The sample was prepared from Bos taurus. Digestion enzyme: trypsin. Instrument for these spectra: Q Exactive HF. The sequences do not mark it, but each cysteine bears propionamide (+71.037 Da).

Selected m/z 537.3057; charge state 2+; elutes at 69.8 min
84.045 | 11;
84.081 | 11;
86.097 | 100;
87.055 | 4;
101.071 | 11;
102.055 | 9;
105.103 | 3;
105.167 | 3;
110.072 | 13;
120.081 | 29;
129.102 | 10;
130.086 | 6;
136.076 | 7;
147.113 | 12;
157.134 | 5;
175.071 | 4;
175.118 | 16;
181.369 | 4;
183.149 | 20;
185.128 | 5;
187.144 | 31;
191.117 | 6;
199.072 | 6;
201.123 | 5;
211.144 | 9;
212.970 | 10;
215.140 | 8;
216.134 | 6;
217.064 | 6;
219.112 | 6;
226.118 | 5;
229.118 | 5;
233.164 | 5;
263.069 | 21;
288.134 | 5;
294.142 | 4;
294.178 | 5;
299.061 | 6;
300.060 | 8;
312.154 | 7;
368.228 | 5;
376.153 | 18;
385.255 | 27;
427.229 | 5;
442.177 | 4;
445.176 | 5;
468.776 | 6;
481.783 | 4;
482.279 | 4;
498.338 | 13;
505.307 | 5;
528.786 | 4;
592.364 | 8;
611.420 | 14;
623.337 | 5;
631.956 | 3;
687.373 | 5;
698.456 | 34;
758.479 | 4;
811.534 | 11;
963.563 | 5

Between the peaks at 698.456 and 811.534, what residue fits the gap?
The interval measures 113.078 and matches leucine or isoleucine (L/I), residue mass 113.084.

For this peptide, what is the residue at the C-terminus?
It is arginine (R).

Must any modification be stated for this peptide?
Yes. Reportable: oxidation on M1.

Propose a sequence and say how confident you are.
1) M(+15.99)DLSLLPLR - very strong, 99%

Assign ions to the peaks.
immonium L/I at 86.097; y6 at 698.456; y3 at 385.255; b2 at 263.069; internal-LP-CO at 183.149; b3 at 376.153; y1 at 175.118; y5 at 611.420; y4 at 498.338; y7 at 811.534; internal-LP at 211.144; b3-CH4SO at 312.154; b2-CH4SO at 199.072; internal-LS at 201.123; y3-NH3 at 368.228; b4-H2O at 445.176; internal-DL at 229.118; precursor-CH4SO++ at 505.307; precursor-NH3++ at 528.786